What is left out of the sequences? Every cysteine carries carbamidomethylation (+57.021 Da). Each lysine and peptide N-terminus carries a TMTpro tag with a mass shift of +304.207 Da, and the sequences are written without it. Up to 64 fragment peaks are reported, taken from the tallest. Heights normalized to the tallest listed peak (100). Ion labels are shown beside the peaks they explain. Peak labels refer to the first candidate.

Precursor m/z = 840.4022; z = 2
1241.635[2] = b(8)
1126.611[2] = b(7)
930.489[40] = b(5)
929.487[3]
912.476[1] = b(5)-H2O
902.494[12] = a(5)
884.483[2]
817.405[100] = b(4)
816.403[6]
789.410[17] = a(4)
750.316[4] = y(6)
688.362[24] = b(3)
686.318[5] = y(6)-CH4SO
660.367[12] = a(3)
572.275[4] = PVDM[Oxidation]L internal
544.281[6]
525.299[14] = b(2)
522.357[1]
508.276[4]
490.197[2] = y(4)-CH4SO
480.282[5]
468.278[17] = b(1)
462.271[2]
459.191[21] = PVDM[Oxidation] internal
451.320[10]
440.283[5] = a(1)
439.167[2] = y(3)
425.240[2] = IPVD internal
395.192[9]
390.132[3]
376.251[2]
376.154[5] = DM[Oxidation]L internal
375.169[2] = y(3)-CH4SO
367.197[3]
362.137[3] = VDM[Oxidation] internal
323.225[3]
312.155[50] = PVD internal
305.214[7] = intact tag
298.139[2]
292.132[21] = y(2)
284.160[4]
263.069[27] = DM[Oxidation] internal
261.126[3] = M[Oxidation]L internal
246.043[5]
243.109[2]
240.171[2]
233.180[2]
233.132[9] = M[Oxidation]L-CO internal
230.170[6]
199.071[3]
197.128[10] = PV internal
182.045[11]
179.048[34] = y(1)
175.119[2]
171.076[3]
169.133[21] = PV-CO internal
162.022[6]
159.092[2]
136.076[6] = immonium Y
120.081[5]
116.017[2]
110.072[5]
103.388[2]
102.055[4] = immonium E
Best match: YGYEIPVDM[Oxidation]LC - high
Calculated mass: 1678.7907 Da | Mass error: -0.5 ppm | Bonds covered: 9 of 10 | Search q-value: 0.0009 | Protein match: Proteasome subunit alpha type-6 (PSMA6, P60900) | Location: 105-115 | Organism: Homo sapiens | Observed mass: 1678.790 Da | Peptide ends: one end was not made by the enzyme

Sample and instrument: Organism: Homo sapiens. Conditions of this sample: strain: PC3; fraction: 7. Cleaved with trypsin. The measurements used Q Exactive as the mass spectrometer and HCD for fragmentation.